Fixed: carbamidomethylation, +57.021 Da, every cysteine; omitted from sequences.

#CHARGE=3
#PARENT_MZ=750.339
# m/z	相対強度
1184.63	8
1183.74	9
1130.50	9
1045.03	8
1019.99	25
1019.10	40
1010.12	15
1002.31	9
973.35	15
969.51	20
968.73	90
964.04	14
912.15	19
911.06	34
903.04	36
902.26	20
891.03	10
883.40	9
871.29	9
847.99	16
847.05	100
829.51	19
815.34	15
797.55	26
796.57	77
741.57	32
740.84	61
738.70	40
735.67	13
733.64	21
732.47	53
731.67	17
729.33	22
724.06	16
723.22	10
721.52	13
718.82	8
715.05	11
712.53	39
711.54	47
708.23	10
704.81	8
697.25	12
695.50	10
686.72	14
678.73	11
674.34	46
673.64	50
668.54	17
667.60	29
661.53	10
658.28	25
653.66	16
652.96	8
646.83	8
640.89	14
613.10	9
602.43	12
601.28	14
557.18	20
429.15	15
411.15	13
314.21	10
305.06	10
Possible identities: {"DPTDQTGIDNFM[Oxidation]VHELDGTK": "95%"}
Modified residues: oxidation on M12
Monoisotopic mass: 2247.9954 Da
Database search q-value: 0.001
From protein: phosphopyruvate hydratase (KP509_31G055000, A0A8T2QYW8)
Location: 82-101
Organism: Ceratopteris richardii
Measured neutral mass: 2247.995 Da
Residues the ladder does not order: D1-P2, G7-I8, N10-D17, G18-K20
Peak assignments: 305.06 (y3), 653.66 (y11^2+), 711.54 (y12^2+), 796.57 (y14^2+), 847.05 (y15^2+), 911.06 (y16^2+), 968.73 (y17^2+), 1019.10 (y18^2+), 314.21 (b3), 429.15 (b4), 557.18 (b5), 658.28 (b6), 973.35 (b17^2+), 411.15 (b4-18), 697.25 (b7-18), 964.04 (b17-18^2+)

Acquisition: Sample: Ceratopteris richardii. Sample details: run type: fraction series; material: frond extract; extract: native extract, size exclusion chromatography. The proteins were cleaved with trypsin. These spectra were measured on Orbitrap Fusion. Fragments were measured at unit resolution, so match them within 0.5 m/z.